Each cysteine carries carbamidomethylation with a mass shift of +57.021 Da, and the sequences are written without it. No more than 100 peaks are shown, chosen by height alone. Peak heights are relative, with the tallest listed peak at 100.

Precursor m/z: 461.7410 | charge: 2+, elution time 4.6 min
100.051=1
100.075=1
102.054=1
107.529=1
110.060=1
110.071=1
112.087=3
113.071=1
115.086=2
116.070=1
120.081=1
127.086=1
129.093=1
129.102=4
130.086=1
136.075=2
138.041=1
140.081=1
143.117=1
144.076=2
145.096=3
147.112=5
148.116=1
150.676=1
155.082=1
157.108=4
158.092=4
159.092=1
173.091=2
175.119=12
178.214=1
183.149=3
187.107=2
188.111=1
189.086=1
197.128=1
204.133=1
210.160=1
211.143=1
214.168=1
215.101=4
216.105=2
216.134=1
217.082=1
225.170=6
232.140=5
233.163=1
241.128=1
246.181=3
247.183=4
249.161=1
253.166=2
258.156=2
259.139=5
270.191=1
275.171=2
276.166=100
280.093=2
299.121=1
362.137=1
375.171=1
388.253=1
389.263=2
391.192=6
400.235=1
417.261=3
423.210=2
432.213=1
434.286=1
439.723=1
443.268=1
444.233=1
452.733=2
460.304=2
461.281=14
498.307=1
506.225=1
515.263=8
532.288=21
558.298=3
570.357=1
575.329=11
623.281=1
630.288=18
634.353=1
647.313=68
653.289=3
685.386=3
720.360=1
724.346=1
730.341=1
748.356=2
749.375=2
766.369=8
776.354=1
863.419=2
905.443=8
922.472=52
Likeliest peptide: RLFDDTR
Certainty: 99%
Modifications: none
Chemical formula: C39H63N13O13
Calculated monoisotopic mass: 921.4668 Da
Explained intensity: 70%
Residues whose order the peaks leave open: none
Fragment matches: 112.09 = imm. R-NH3; 120.08 = imm. F; 157.11 = y1-H2O; 158.09 = y1-NH3; 175.12 = y1; 189.09 = int DT-CO; 217.08 = int DT; 253.17 = b2-NH3; 258.16 = y2-H2O; 259.14 = y2-NH3; 270.19 = b2; 276.17 = y2; 389.26 = a3; 391.19 = y3; 400.24 = b3-NH3; 417.26 = b3; 452.73 = prec-H2O 2+; 506.23 = y4; 515.26 = b4-NH3; 532.29 = b4; 630.29 = b5-NH3; 647.31 = b5; 653.29 = y5; 748.36 = b6; 766.37 = y6; 922.47 = prec

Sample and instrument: Deep-scale proteomes of cell line models used in SARS-CoV-2 research (Calu-3, Caco-2, ACE2-transfected A549, Vero E6) and proteome changes upon viral infection of Vero E6 cells, reanalysed here. Proteolytic enzyme: trypsin. Mass spectrometer: Orbitrap Fusion Lumos.